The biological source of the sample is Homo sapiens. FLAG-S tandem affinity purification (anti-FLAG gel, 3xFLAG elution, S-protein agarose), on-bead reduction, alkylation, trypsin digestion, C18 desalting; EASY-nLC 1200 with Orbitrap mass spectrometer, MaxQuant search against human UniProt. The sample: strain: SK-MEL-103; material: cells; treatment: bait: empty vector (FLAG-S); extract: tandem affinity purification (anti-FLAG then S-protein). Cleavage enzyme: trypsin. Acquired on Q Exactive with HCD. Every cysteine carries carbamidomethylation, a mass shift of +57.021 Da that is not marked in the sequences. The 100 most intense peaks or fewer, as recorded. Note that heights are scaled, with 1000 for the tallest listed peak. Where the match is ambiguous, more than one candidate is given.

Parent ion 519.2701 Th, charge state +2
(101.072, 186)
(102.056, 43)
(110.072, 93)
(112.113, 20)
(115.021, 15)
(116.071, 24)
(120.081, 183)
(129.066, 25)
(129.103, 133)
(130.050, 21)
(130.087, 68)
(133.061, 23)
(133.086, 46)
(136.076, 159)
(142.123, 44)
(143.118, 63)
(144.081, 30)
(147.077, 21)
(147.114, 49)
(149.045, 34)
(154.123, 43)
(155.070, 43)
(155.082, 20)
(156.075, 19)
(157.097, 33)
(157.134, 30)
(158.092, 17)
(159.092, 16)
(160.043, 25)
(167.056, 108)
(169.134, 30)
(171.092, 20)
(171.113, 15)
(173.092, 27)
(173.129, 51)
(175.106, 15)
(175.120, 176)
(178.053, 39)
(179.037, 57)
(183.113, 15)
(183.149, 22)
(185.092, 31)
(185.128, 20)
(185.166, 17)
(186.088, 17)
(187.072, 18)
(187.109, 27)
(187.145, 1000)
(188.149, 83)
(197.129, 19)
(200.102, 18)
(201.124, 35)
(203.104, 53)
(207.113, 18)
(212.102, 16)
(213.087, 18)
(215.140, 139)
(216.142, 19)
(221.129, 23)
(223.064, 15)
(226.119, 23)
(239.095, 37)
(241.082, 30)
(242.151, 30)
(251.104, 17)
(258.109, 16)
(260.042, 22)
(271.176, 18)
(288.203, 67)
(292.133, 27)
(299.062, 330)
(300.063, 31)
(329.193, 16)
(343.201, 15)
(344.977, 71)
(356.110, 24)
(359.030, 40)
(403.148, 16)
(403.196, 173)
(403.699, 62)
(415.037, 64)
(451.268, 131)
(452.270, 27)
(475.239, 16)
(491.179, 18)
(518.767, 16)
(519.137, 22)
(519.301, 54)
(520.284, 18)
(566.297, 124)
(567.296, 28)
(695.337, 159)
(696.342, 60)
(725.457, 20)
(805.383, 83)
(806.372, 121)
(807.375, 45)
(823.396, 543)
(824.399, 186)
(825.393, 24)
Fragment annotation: 175.120 [y1]; 288.203 [y2]; 451.268 [y3]; 566.297 [y4]; 695.337 [y5]; 823.396 [y6]; 215.140 [b2]; 343.201 [b3]; 158.092 [y1-NH3]; 271.176 [y2-NH3]; 805.383 [y6-H2O]; 806.372 [y6-NH3]; 403.196 [y6-H2O(2+)]; 197.129 [b2-H2O]; 187.145 [a2]; 242.151 [IQ internal]; 258.109 [QE internal]; 101.072 [immonium Q]; 102.056 [immonium E]; 136.076 [immonium Y]; 188.149 [a2 iso1]; 216.142 [b2 iso1]; 403.699 [y6-H2O(2+) iso1]; 452.270 [y3 iso1]; 567.296 [y4 iso1]; 696.342 [y5 iso1]; 807.375 [y6-NH3 iso1]; 824.399 [y6 iso1]
Plausible peptides:
1) TIQEDYLR, 0.99
Mods: none
Calculated monoisotopic mass: 1036.5189 Da
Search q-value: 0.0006
Precursor neutral mass: 1036.526 Da
Order not fixed by the main ion series: T1-I2